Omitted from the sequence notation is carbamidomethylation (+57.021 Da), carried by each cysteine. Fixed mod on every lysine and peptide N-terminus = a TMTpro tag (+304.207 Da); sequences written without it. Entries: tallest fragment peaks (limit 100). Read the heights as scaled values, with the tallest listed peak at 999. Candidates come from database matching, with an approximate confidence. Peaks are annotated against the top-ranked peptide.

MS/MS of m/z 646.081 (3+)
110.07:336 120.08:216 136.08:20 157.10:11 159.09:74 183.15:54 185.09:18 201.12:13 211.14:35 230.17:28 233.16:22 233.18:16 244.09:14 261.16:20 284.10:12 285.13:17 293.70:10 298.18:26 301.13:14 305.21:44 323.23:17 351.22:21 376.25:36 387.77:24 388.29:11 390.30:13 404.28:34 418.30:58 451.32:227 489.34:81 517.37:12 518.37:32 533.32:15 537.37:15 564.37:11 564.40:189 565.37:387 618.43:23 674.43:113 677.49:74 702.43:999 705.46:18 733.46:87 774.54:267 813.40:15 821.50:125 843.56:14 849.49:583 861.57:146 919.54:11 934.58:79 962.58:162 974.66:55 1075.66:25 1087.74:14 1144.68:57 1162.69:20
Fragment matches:
mz,ion
451.32,y1 +K
564.40,y2 +L
677.49,y3 +L
774.54,y4 +P
387.77,y4++
861.57,y5 +S
974.66,y6 +I
1087.74,y7 +I
418.30,b1 +L
565.37,b2 +F
702.43,b3 +H
849.49,b4 +F
962.58,b5 +I
1075.66,b6 +I
1162.69,b7 +S
843.56,y5-H2O
1144.68,b7-H2O
390.30,a1
537.37,a2
674.43,a3
821.50,a4
934.58,a5
157.10,SP-CO internal
183.15,PL-CO internal
185.09,SP internal
201.12,IS internal
211.14,PL internal
233.16,FI-CO internal
261.16,FI internal
285.13,FH internal
298.18,ISP internal
110.07,H immonium
120.08,F immonium
305.21,tag ion
Proposed sequence: LFHFIISPLLK
How sure: secure
Next best: none close
PTMs: only the fixed ones | Molecular formula: C84[13C]14H156N16[15N]4O19 | Share of listed intensity explained: 88% | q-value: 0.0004 | Protein match: Endonuclease domain-containing 1 protein (ENDOD1, A0A9F2R5K4) | Location: 319-329 | Taxon: Python bivittatus | Stretches of unproven order: none

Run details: The analysed material came from Python bivittatus. The sample: material: heart ventricle tissue; mixed: pooled feeding timepoints (TMT multiplex). Protease used: trypsin. MS instrument: Q Exactive HF-X. These are deconvoluted peaks, so an ion of higher charge, the precursor included, can appear at its 1+ m/z.